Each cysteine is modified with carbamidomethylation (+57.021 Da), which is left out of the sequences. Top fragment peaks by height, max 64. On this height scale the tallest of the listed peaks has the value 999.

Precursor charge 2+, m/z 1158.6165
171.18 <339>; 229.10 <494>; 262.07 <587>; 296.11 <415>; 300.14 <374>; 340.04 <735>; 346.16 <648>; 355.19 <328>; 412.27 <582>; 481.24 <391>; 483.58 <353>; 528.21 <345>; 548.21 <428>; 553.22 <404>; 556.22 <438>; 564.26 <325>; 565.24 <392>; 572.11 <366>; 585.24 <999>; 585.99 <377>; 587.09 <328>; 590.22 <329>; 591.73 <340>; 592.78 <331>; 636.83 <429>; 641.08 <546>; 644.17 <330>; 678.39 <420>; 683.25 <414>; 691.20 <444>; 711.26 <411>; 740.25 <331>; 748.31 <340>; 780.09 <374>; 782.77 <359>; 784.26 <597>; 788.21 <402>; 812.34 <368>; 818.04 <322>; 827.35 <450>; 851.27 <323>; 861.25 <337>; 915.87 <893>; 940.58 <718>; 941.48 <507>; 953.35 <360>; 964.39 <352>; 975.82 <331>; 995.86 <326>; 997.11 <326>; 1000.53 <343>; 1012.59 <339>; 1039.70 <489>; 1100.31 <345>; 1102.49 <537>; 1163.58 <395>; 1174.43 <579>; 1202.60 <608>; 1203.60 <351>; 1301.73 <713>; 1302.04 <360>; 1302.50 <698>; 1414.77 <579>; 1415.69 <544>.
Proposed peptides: {"VEALLDCTIVYVLEIGGPAAGR": "99%"}
Elemental formula: C103H170N26O32S
Calculated monoisotopic mass: 2315.2195 Da
Mass error: -0.5 ppm
Explained intensity: 25%
Backbone bonds with an ion: 10 of 21
Taxon: Trichodesmium erythraeum
Order not fixed by the main ion series: V1-E2, L4-T8, E14-I15, G17-R22
What each peak is: 585.24 y7; 940.58 y10; 1301.73 y13; 1202.60 y12; 1414.77 y14; 1415.69 y14 13C; 941.48 y10 13C; 229.10 b2; 1039.70 y11; 827.35 y9; 300.14 b3; 1203.60 y12 13C; 528.21 y6

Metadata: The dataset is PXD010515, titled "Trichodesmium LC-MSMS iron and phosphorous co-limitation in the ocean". Sampled organism(s): Trichodesmium erythraeum IMS101. Trichodesmium erythraeum IMS101 was grown under replete, iron-limited, phosphorus-limited and Fe/P co-limited conditions. Cell lines had been selected under 380 or 750 ppm CO2 for about 7 years. The study compares label-free proteomes across nutrient and CO2 treatments with three biological replicates each. Digestion: trypsin. Instrument for these spectra: Orbitrap Fusion. Fragment m/z values are accurate only to about 0.5.